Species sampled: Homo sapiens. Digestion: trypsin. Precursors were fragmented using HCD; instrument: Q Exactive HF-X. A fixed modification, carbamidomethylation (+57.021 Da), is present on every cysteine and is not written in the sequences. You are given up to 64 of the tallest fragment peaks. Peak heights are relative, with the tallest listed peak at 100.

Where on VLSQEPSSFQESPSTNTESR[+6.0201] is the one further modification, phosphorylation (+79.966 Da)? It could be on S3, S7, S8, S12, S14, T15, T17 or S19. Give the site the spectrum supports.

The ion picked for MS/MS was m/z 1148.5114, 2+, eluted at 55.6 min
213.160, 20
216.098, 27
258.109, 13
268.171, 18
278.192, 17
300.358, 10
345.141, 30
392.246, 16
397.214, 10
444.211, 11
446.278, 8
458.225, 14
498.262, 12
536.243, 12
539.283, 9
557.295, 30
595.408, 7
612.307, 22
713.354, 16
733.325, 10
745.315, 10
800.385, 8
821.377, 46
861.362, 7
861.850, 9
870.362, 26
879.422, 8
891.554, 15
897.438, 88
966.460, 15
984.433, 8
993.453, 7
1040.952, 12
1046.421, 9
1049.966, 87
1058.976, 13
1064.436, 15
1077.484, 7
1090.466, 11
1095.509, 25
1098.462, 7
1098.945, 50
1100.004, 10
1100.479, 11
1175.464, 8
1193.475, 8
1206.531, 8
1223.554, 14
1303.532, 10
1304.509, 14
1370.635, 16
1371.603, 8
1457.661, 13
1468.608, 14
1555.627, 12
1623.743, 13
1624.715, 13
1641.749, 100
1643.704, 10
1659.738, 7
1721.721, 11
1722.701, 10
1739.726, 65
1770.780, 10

The modification resides on S12; written in full, VLSQEPSSFQES[+79.9663]PSTNTESR[+6.0201]. A fit to y_7 at 800.385 and y_8 at 897.438 is obtained with S12 and not with S14. The evidence from y_6 at 713.354, y_7 at 800.385 and y_8 at 897.438 fits S12 and not T15. The ion evidence from y_9 at 1064.436, y_10 at 1193.475 and y_12 at 1468.608 matches a modified S12 and not a modification on S8.

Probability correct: 0.99
Peak assignments:
213.16  b_2
216.10  int. SQ
258.11  int. QE
268.17  y_2
345.14  int. SQE
397.21  y_3
458.23  int. LSQE
498.26  y_4
539.28  b_5-H2O
557.30  b_5
612.31  y_5
713.35  y_6
800.39  y_7
821.38  y_15-H3PO4++
861.36  y_15-H2O++
861.85  y_15-NH3++
870.36  y_15++
879.42  y_8-H2O
897.44  y_8
966.46  y_9-H3PO4
993.45  y_18-H3PO4++
1046.42  y_9-H2O
1064.44  y_9
1090.47  y_19-NH3++
1095.51  y_10-H3PO4
1175.46  y_10-H2O
1193.48  y_10
1223.55  y_11-H3PO4
1303.53  y_11-H2O
1304.51  y_11-NH3
1370.64  y_12-H3PO4
1457.66  y_13-H3PO4
1468.61  y_12
1555.63  y_13
1641.75  y_15-H3PO4
1721.72  y_15-H2O
1722.70  y_15-NH3
1739.73  y_15
1770.78  y_16-H3PO4